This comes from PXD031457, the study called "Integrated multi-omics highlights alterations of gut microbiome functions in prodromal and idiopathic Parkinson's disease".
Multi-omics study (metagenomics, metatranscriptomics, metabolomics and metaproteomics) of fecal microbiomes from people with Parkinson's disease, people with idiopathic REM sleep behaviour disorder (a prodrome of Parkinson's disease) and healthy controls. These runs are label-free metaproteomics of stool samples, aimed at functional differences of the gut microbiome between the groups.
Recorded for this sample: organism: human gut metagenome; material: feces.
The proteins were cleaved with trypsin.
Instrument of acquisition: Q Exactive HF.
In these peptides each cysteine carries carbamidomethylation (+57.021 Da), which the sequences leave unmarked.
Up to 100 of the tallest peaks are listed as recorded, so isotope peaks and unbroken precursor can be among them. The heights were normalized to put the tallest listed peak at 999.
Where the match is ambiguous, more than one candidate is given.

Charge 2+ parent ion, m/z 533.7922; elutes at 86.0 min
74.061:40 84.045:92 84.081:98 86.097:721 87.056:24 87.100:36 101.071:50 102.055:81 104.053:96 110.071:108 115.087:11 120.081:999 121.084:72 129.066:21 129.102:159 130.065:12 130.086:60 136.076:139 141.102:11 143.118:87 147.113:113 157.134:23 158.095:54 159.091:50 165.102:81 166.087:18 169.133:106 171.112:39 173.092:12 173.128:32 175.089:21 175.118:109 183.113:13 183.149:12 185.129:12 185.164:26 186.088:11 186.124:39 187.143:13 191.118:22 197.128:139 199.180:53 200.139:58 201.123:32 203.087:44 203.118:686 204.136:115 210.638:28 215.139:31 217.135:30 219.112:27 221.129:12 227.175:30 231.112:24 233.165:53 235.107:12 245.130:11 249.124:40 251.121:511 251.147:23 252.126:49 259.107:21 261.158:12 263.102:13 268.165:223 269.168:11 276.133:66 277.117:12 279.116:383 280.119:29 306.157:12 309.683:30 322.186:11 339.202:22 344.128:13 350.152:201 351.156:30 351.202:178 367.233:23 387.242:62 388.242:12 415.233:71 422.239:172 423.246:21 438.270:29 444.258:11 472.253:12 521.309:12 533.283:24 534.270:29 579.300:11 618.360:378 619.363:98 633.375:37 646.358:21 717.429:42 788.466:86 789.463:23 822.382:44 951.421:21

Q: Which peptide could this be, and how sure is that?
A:
* FMAVPVAFGK [99%]

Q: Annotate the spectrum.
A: {"147.113": "y(1)", "204.136": "y(2)", "351.202": "y(3)", "422.239": "y(4)", "521.309": "y(5)", "261.158": "y(5)++", "618.360": "y(6)", "309.683": "y(6)++", "717.429": "y(7)", "788.466": "y(8)", "279.116": "b(2)", "350.152": "b(3)", "129.102": "y(1)-H2O", "130.086": "y(1)-NH3", "186.124": "y(2)-H2O", "251.121": "a(2)", "143.118": "internal AV-CO", "169.133": "internal VP-CO", "171.112": "internal AV", "175.089": "internal MA-CO", "191.118": "internal AF-CO", "197.128": "internal VP", "203.087": "internal MA", "219.112": "internal AF", "268.165": "internal AVP", "276.133": "internal AFG", "367.233": "internal AVPV", "415.233": "internal PVAF", "472.253": "internal PVAFG", "84.081": "immonium K-NH3", "104.053": "immonium M", "120.081": "immonium F", "121.084": "immonium F isotope", "252.126": "a(2) isotope", "269.168": "internal AVP isotope", "280.119": "b(2) isotope", "351.156": "b(3) isotope", "423.246": "y(4) isotope", "619.363": "y(6) isotope", "789.463": "y(8) isotope"}

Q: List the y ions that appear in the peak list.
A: y1, y2, y3, y4, y5, y6, y7 and y8.

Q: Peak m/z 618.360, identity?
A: You are looking at y(6) at m/z 618.360, which corresponds to the last 6 residues (PVAFGK), charge 1+.

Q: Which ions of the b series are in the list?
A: b2 and b3.

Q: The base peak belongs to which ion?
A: The peak at m/z 120.081 comes from immonium F, that is, the immonium ion of phenylalanine.